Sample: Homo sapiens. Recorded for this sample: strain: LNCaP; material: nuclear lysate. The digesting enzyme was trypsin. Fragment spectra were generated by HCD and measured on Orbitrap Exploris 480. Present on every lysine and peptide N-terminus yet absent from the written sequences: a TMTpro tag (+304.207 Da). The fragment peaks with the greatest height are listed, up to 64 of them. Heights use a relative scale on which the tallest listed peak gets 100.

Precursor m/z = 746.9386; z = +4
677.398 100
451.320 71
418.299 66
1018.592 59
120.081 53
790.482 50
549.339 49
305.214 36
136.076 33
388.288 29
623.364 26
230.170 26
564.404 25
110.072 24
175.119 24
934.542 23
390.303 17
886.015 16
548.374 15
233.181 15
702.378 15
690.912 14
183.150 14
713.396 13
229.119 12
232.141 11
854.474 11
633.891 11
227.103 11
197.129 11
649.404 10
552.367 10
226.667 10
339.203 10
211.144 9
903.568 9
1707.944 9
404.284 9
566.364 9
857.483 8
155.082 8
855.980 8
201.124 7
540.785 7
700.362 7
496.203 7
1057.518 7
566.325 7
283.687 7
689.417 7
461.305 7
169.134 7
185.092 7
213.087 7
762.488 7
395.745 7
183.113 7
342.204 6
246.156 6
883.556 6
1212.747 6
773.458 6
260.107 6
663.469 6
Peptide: IMQLLDVPPGEDKGGYVIK, 0.99
Modified residues: only the fixed ones; Formula: C118[13C]21H229N25[15N]6O37S; Protein match: Phenylalanine--tRNA ligase beta subunit (FARSB, Q9NSD9); Residues: 518-536; Protein's organism: Homo sapiens; Neutral mass: 2983.725 Da
Fragment ions:
m/z 136.076: imm. Y
m/z 155.082: int. PG
m/z 169.134: int. VP-28
m/z 197.129: int. VP
m/z 201.124: int. LD-28
m/z 229.119: int. LD
m/z 260.107: int. MQ
m/z 305.214: tag ion
m/z 342.204: int. LLD
m/z 390.303: a1
m/z 418.299: b1
m/z 451.320: y1
m/z 496.203: int. PPGED
m/z 549.339: b2
m/z 564.404: y2
m/z 623.364: y12^3+
m/z 649.404: a3
m/z 663.469: y3
m/z 677.398: b3
m/z 762.488: a4
m/z 773.458: b4-17
m/z 790.482: b4
m/z 883.556: y5
m/z 886.015: y11^2+
m/z 903.568: b5
m/z 934.542: y12^2+
m/z 1018.592: b6